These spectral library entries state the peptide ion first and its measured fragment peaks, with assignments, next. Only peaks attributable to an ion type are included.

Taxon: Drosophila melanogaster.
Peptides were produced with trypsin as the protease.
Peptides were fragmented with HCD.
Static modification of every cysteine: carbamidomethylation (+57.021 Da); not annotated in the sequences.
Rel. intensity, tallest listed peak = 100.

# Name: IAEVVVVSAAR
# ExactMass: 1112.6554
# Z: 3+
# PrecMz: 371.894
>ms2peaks
- 102.056, 14 E immonium
- 157.134, 10 a(2)
- 158.093, 11 y(1)-NH3
- 175.120, 48 y(1)
- 185.129, 17 b(2)
- 229.130, 10 y(2)-NH3
- 246.157, 15 y(2)
- 300.155, 23 internal AEV
- 314.172, 28 b(3)
- 317.194, 16 y(3)
- 385.246, 9 a(4)
- 387.201, 6 y(4)-NH3
- 399.226, 23 internal AEVV
- 404.227, 100 y(4)
- 413.241, 30 b(4)
- 484.315, 6 a(5)
- 503.296, 56 y(5)
- 512.310, 16 b(5)
- 602.364, 11 y(6)
Conf.: 99%

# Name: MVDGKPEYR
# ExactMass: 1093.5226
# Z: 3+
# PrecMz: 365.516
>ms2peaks
- 104.054, 36 M immonium
- 158.093, 3 y(1)-NH3
- 175.120, 15 y(1)
- 186.124, 21 internal GK
- 187.109, 3 internal VD-CO
- 203.122, 36 a(2)
- 215.104, 3 internal VD
- 227.104, 3 internal PE
- 231.117, 2 b(2)
- 282.644, 4 y(4)²⁺
- 301.151, 3 internal DGK
- 321.157, 3 y(2)-NH3
- 338.184, 26 y(2)
- 346.691, 2 y(5)²⁺
- 375.201, 4 y(6)²⁺
- 390.168, 2 internal PEY
- 432.715, 7 y(7)²⁺
- 467.227, 4 y(3)
- 482.250, 2 y(8)²⁺
- 547.253, 4 y(4)-NH3
- 564.280, 100 y(4)
- 692.376, 2 y(5)
- 749.397, 8 y(6)
- 864.425, 5 y(7)
Conf.: 99%

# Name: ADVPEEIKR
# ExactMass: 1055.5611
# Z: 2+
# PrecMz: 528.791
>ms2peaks
- 102.056, 3 E immonium
- 158.093, 1 y(1)-NH3
- 159.077, 3 a(2)
- 175.119, 12 y(1)
- 187.072, 12 b(2)
- 199.108, 5 internal PE-CO
- 227.104, 4 internal PE
- 258.146, 5 a(3)
- 286.141, 5 b(3)
- 303.215, 2 y(2)
- 356.147, 2 internal PEE
- 386.223, 26 y(6)²⁺
- 416.300, 5 y(3)
- 435.756, 3 y(7)²⁺
- 469.232, 2 internal PEEI
- 545.343, 14 y(4)
- 597.331, 2 internal PEEIK
- 674.387, 16 y(5)
- 754.410, 2 y(6)-NH3
- 771.439, 100 y(6)
- 870.509, 3 y(7)
- 985.531, 2 y(8)
Conf.: 99%

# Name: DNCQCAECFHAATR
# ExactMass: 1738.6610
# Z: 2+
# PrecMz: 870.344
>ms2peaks
- 133.044, 39 C(cam) immonium
- 175.120, 53 y(1)
- 230.078, 34 b(2)
- 276.168, 21 y(2)
- 289.098, 41 internal CQ
- 347.205, 68 y(3)
- 390.109, 48 b(3)
- 418.242, 68 y(4)
- 555.302, 79 y(5)
- 678.200, 26 b(5)
- 702.372, 39 y(6)
- 747.290, 22 y(12)-NH3²⁺
- 862.403, 98 y(7)
- 991.445, 47 y(8)
- 1062.480, 97 y(9)
- 1222.509, 100 y(10)
- 1350.571, 41 y(11)
Conf.: 99%

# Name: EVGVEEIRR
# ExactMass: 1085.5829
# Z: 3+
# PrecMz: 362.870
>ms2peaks
- 102.056, 6 a(1)
- 112.088, 7 R-NH3 immonium
- 129.103, 54 internal VG-CO
- 157.098, 12 internal VG
- 158.093, 2 y(1)-NH3
- 175.120, 28 y(1)
- 201.124, 26 a(2)
- 211.109, 10 b(2)-H2O
- 222.657, 12 y(3)²⁺
- 229.119, 2 b(2)
- 241.083, 2 internal EE-H2O
- 259.093, 2 internal EE
- 278.173, 2 y(4)-H2O²⁺
- 286.140, 2 b(3)
- 287.178, 8 y(4)²⁺
- 314.195, 5 y(2)-NH3
- 331.221, 2 y(2)
- 342.695, 6 y(5)-H2O²⁺
- 351.700, 39 y(5)²⁺
- 401.234, 8 y(6)²⁺
- 420.739, 2 y(7)-H2O²⁺
- 427.280, 5 y(3)-NH3
- 429.745, 100 y(7)²⁺
- 444.307, 3 y(3)
- 479.279, 4 y(8)²⁺
- 528.278, 2 internal EEIR
- 556.324, 7 y(4)-NH3
- 573.350, 3 y(4)
- 685.367, 18 y(5)-NH3
Conf.: 99%

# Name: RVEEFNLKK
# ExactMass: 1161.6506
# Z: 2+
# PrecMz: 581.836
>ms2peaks
- 112.088, 6 R-NH3 immonium
- 120.081, 6 F immonium
- 129.103, 100 y(1)-H2O
- 130.087, 15 y(1)-NH3
- 147.114, 28 y(1)
- 257.198, 5 y(2)-H2O
- 275.209, 13 y(2)
- 381.213, 2 y(6)-NH3²⁺
- 385.221, 3 b(3)
- 388.294, 4 y(3)
- 486.271, 2 a(4)
- 514.265, 10 b(4)
- 572.830, 2 prec-H2O²⁺
- 573.325, 7 prec-NH3²⁺
- 649.407, 3 y(5)
- 661.334, 9 b(5)
- 747.384, 3 a(6)
- 758.352, 3 b(6)-NH3
- 775.377, 40 b(6)
- 860.467, 42 a(7)
- 871.435, 6 b(7)-NH3
- 888.461, 45 b(7)
- 999.527, 4 b(8)-NH3
- 1016.558, 23 b(8)
Conf.: 99%